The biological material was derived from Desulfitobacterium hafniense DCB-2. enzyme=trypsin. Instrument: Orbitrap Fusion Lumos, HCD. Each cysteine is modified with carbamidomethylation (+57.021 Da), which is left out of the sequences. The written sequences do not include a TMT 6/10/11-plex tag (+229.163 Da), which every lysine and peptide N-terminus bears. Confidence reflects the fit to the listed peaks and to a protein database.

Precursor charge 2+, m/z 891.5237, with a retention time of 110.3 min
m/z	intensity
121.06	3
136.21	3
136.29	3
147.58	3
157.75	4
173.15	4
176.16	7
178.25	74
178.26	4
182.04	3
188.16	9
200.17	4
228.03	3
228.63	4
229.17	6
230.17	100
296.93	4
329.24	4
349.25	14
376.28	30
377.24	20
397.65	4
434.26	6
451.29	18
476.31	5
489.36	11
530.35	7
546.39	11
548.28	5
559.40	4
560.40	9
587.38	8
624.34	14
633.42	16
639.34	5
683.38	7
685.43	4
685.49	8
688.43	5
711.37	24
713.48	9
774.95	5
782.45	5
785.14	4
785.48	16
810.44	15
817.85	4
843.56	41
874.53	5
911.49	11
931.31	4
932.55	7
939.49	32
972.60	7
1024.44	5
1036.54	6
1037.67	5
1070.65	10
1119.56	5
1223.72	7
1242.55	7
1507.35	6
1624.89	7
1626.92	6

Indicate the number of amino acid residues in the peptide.
Number of residues: 12.

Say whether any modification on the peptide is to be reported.
Yes, it bears oxidation to kynurenine on W3.

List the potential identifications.
FGW(kyn)SVEPLSGLK - good

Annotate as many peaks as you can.
intact tag (230.17), y6 (843.56), b6 (939.49), y1 (376.28), b4 (711.37), b1 (377.24), y4 (633.42), b5 (810.44), b3 (624.34), a1 (349.25), y2 (489.36), y3 (546.39), a6 (911.49), y7 (972.60), a4 (683.38), b7 (1036.54), b2 (434.26), a5 (782.45)

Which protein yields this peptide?
Cobalamin (Vitamin B12) biosynthesis CbiG protein (Dhaf_1299, B8G237), residues 161 to 172.

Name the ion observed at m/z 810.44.
Peak at m/z 810.44, assigned b5: the first 5 residues (FGWSV), charge 1+.

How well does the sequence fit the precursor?
The computed m/z is 891.5137; the error is therefore +11.2 ppm.